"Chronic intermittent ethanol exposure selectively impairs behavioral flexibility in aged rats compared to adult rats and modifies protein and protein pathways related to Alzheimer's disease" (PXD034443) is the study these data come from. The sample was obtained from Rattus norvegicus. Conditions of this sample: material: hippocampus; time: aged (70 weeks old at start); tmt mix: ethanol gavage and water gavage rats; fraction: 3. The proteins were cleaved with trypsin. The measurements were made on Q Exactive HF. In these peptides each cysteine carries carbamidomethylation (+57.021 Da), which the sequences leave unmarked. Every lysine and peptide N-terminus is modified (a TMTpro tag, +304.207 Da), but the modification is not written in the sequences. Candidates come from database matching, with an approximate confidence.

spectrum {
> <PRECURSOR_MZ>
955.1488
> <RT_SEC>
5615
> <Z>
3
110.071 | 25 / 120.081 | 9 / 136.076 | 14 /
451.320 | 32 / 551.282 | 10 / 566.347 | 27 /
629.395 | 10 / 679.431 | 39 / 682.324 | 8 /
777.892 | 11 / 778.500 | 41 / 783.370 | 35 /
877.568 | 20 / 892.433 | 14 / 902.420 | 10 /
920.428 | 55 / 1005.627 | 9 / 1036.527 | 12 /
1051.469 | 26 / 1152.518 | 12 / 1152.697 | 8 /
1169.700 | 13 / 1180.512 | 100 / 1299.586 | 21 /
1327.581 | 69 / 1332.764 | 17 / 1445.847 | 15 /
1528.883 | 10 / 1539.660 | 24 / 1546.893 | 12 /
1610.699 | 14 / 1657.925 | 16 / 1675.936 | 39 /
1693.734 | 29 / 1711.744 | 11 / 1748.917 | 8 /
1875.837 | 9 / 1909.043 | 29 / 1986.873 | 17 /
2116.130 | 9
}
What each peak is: 110.071 immonium H; 120.081 immonium F; 451.320 y1; 551.282 b2; 566.347 y2; 679.431 y3; 682.324 b3; 778.500 y4; 783.370 b4; 877.568 y5; 892.433 a5; 902.420 b5-H2O; 920.428 b5; 1005.627 y6; 1051.469 b6; 1152.518 a7; 1152.697 y7; 1180.512 b7; 1299.586 a8; 1327.581 b8; 1539.660 b10; 1610.699 b11; 1693.734 b12-H2O; 1711.744 b12; 1986.873 b14
Proposed sequence: MDMTHMEFPDATFQVVLDK (confidence 0.99)
Modified residues: only the fixed ones | Molecular formula: C115[13C]14H201N25[15N]4O37S3 | Precursor mass error: -0.2 ppm | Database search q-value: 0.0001 | From protein: eEF1A lysine and N-terminal methyltransferase (Mettl13, A0A8I5ZV13) | Protein positions: 103-121 | Species: Rattus norvegicus | Observed mass: 2862.425 Da | Residues the ladder does not order: M1-D2, P9-D10